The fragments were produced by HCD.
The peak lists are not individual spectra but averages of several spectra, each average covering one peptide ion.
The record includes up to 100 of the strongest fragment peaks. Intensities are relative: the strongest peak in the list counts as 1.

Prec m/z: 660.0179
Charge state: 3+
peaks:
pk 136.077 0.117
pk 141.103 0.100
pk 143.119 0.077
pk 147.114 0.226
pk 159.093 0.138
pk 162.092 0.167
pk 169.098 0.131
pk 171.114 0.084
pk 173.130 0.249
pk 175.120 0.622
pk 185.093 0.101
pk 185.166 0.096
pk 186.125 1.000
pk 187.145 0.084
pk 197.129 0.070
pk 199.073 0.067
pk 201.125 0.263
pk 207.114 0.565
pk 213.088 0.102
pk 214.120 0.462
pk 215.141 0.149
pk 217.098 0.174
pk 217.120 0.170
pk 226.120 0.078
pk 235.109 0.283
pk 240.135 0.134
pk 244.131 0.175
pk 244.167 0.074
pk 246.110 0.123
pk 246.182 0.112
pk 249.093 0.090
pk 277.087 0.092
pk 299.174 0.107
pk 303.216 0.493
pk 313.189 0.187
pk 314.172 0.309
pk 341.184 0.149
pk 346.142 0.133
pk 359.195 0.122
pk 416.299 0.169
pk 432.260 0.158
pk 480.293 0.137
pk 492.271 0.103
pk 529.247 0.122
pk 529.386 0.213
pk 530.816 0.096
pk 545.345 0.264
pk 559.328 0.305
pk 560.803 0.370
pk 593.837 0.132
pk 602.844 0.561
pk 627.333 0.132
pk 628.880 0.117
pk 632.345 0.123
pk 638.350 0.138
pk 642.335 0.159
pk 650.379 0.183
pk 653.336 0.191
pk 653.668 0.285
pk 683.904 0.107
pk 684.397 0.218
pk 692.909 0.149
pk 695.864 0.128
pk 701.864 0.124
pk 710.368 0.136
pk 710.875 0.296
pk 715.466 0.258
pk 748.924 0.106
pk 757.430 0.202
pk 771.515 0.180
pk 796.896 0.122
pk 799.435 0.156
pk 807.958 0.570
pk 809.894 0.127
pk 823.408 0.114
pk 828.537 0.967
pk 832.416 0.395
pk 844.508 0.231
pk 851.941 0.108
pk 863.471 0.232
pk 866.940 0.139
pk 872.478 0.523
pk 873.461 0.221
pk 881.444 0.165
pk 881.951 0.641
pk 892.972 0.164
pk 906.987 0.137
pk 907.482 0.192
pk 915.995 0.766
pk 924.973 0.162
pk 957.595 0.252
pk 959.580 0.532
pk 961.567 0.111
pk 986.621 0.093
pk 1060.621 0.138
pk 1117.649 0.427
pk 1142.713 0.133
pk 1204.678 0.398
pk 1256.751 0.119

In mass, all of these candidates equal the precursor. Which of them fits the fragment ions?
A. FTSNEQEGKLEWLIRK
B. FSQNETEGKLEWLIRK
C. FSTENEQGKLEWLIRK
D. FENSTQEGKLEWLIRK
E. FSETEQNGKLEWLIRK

Answer: E, FSETEQNGKLEWLIRK. Matched b and y ion counts: 9 for A, 11 for B, 12 for C, 9 for D and 16 for E.

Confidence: very strong
What each peak is: 147.11: y1; 303.22: y2; 416.30: y3; 529.39: y4; 715.47: y5; 844.51: y6; 957.60: y7; 1142.71: y9; 1256.75: y10; 628.88: y10^2; 692.91: y11^2; 757.43: y12^2; 807.96: y13^2; 872.48: y14^2; 916.00: y15^2; 235.11: b2; 683.90: y11-H2O^2; 684.40: y11-NH3^2; 748.92: y12-NH3^2; 799.44: y13-NH3^2; 863.47: y14-H2O^2; 906.99: y15-H2O^2; 217.10: b2-H2O; 346.14: b3-H2O; 207.11: a2; 159.09: immonium W; 907.48: y15-H2O^2 M+1